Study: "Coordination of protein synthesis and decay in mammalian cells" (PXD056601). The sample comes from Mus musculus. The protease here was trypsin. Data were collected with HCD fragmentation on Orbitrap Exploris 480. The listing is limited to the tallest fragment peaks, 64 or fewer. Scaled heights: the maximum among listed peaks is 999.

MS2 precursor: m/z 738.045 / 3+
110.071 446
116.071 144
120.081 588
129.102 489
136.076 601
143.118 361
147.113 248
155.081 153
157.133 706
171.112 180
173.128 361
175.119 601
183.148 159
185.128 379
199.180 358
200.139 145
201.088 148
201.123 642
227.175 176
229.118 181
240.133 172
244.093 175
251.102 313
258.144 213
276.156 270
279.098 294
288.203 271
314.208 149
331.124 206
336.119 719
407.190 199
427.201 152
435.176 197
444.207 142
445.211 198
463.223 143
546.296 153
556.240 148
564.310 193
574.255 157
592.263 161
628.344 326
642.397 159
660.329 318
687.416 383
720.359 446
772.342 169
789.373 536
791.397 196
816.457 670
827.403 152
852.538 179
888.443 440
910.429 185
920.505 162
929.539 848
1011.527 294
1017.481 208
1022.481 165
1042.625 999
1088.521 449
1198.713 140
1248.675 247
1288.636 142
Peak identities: y1+ +R 175.119 | y2+ +L 288.203 | y5+ +NEE 660.329 | y6+ +E 789.373 | y7+ +V 888.443 | y8+ +E 1017.481 | y9+ +A 1088.521 | y11+ +SI 1288.636 | b2+ +AI 185.128 | b9+ 1011.527 | y6-NH3+ 772.342 | a2+ 157.133 | Imm-H 110.071 | Imm-F 120.081
Proposed peptide: AIIDLFHNSIAEVENEELR [99%]
PTMs: none | Molecular formula: C97H154N26O33 | Backbone bonds with an ion: 10 of 18 | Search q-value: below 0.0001 | Organism: Mus musculus | Order not fixed by the main ion series: A1-I2, I3-N8, N15-E17